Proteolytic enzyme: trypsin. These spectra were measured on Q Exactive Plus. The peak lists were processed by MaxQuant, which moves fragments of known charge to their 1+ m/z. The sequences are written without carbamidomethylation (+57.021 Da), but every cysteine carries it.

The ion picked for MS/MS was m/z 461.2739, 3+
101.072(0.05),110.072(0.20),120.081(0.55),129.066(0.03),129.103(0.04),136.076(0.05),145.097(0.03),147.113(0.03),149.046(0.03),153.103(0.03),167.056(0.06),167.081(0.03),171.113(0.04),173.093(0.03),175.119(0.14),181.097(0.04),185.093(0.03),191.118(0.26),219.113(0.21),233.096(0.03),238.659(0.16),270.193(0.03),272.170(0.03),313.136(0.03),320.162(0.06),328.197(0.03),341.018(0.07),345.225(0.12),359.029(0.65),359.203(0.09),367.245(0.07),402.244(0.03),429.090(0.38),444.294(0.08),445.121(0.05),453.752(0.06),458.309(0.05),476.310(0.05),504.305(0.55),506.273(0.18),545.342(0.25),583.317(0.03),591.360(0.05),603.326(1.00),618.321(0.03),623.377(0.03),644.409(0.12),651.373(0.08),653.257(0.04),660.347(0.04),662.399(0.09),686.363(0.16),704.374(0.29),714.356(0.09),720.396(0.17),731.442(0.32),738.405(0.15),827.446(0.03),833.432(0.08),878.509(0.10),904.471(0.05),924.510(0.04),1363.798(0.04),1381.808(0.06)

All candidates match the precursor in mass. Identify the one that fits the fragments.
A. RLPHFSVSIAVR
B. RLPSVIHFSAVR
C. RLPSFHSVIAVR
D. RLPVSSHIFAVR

Result: A, RLPHFSVSIAVR. Matched fragment ions of the b and y series: 13 for A, 5 for B, 8 for C and 4 for D.

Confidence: 0.99
Explained peaks: {"H immonium": 110.072, "F immonium": 120.081, "y1": 175.119, "b2": 270.193, "y3-NH3": 328.197, "y3": 345.225, "b3": 367.245, "b8-H2O^2": 453.752, "y4": 458.309, "a4": 476.310, "b4": 504.305, "y5": 545.342, "a5": 623.377, "y6": 644.409, "b5": 651.373, "b6-H2O": 720.396, "y7": 731.442, "b6": 738.405, "y8": 878.509, "b8": 924.510, "precursor": 1381.808}